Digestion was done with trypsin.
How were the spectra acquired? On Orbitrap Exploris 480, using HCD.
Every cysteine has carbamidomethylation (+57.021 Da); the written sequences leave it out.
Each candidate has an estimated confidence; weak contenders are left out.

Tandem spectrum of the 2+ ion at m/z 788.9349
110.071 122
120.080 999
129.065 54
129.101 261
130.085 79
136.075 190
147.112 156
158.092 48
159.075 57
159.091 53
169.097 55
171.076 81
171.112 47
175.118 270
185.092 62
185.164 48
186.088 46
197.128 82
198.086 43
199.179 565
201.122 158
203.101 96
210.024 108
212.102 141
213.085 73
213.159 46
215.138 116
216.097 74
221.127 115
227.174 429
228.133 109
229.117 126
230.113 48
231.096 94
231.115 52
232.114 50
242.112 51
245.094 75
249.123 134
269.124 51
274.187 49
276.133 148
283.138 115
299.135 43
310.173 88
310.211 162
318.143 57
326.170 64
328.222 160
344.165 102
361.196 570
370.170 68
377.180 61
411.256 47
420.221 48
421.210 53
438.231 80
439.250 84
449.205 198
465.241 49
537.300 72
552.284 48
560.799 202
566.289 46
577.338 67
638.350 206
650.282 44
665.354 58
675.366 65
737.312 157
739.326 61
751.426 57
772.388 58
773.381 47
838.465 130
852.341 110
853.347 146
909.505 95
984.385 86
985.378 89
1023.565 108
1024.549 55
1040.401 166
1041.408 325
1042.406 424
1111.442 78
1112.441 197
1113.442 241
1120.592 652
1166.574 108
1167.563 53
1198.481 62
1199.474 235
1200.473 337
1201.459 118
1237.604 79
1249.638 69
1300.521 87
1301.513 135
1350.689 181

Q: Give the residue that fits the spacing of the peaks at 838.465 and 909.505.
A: The distance between the peaks is 71.040, which fits the residue mass of alanine (A), 71.037.

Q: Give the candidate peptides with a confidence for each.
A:
1) ILTEPNASITVQYK (very strong)

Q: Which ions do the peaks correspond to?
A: 1120.592: y10; 199.179: a2; 227.174: b2; 129.101: y1-H2O; 638.350: y5; 560.799: y10++; 136.075: Y immonium; 1350.689: y12; 310.211: b3-H2O; 328.222: b3; 147.112: y1; 838.465: y7; 283.138: internal PNA; 909.505: y8; 310.173: y2; 439.250: b4-H2O; 438.231: y3; 130.085: y1-NH3; 537.300: y4; 1249.638: y11; 370.170: internal PNAS; 751.426: y6; 421.210: y3-NH3; 420.221: y3-H2O; 552.284: y10-NH3++

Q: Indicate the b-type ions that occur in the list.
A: b2 and b3.

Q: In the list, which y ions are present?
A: y1, y2, y3, y4, y5, y6, y7, y8, y10, y11 and y12.